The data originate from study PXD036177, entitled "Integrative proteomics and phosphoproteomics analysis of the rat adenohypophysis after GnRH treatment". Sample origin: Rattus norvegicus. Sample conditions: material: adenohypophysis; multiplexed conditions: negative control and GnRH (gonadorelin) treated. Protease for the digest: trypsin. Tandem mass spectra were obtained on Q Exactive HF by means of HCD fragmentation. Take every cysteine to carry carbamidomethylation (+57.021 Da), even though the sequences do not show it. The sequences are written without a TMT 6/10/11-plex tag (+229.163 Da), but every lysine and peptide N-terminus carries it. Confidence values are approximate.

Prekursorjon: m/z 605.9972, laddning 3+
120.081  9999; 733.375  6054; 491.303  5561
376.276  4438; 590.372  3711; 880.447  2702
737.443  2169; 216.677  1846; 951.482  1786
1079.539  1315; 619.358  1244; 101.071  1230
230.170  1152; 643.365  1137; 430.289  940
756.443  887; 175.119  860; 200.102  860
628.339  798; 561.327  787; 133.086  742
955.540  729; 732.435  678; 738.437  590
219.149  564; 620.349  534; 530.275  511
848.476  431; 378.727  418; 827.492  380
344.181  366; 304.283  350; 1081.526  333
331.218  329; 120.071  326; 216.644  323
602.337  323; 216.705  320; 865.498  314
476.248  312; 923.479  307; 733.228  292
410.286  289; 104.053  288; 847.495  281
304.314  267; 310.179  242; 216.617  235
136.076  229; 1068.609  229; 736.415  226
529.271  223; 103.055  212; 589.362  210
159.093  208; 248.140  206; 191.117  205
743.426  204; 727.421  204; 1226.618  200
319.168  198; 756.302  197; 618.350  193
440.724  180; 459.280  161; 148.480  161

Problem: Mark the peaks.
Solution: 376.276 (y1 +K); 491.303 (y2 +D); 590.372 (y3 +V); 737.443 (y4 +F); 865.498 (y5 +Q); 331.218 (b1 +T); 430.289 (b2 +V); 561.327 (b3 +M); 618.350 (b4 +G); 733.375 (b5 +D); 880.447 (b6 +F); 951.482 (b7 +A); 1079.539 (b8 +Q); 1226.618 (b9 +F); 847.495 (y5-18); 848.476 (y5-17); 200.102 (internal-AQ); 101.071 (imm(Q)); 104.053 (imm(M)); 120.081 (imm(F)); 230.170 (tag ion)

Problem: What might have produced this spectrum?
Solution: TVMGDFAQFVDK (0.99)

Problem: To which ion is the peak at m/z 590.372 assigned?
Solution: What appears at m/z 590.372 is y3, namely the last 3 residues (VDK), charge 1+.

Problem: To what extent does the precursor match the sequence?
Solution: The calculated m/z is 605.9954, so the error is +3.0 ppm.

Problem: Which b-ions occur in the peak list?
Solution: b1, b2, b3, b4, b5, b6, b7, b8 and b9.

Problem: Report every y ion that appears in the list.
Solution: y1, y2, y3, y4 and y5.